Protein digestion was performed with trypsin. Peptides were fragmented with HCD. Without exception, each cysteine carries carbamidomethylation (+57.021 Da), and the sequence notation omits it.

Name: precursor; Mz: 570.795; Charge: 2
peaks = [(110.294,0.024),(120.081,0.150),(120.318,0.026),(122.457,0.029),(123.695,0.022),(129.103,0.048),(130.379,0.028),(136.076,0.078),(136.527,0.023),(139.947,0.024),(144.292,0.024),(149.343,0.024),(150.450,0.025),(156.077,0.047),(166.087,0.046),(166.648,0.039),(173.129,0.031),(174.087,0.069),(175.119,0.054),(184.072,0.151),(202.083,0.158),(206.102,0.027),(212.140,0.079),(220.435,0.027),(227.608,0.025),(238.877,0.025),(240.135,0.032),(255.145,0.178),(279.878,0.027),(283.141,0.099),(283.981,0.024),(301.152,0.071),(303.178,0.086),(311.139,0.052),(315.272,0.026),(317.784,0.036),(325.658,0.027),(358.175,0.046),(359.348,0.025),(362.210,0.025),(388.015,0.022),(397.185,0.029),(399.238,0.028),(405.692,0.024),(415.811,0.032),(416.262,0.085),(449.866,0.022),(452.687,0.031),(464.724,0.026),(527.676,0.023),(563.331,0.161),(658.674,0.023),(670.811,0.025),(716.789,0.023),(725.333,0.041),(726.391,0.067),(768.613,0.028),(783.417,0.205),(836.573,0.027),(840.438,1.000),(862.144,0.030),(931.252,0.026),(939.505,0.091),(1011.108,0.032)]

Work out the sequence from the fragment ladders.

The 2+ precursor ion, m/z 570.795, has neutral mass 1139.575 Da.

Reading the y ions from the C-terminus, with water plus a proton (19.018) as the start:
y1 175.119: +156.101 = R
y? 303.178: +128.059 = a gap that may be Q, or A + G (this step gives no order)
y? 416.262: +113.084 = L/I
y? 563.331: +147.069 = F
y? 726.391: +163.060 = Y
y? 783.417: +57.026 = G
y? 840.438: +57.021 = G
y? 939.505: +99.067 = V
MH+ exceeds the last y ion by 201.08, corresponding to a gap that may be N + S (this step gives no order)

For the b series, read from the N-terminus and start from a proton (1.007):
b2 202.083: +201.076 = a gap that may be N + S (this step gives no order)
b3 301.152: +99.069 = V
b4 358.175: +57.023 = G
b? 725.333: +367.158 = an unassigned stretch

The steps fix <201.076>VGGYFL<128.059>R, where a mass stands for residues that they leave open. Read L as L or I.

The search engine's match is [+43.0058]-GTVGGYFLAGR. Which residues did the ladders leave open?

[+43.0058]-GT accounts for the 201.076 gap (calc. 201.075).
AG accounts for the 128.059 gap (calc. 128.059).
Whole peptide: calculated 1139.572 Da, measured 1139.575.

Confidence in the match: 99%
Fragment ions: 175.12: y1, 303.18: y3, 416.26: y4, 563.33: y5, 726.39: y6, 783.42: y7, 840.44: y8, 939.51: y9, 202.08: b2, 301.15: b3, 358.18: b4, 725.33: b7, 399.24: y4-NH3, 184.07: b2-H2O, 283.14: b3-H2O, 397.19: b5-H2O, 174.09: a2, 311.14: int(YF), 120.08: imm. F, 136.08: imm. Y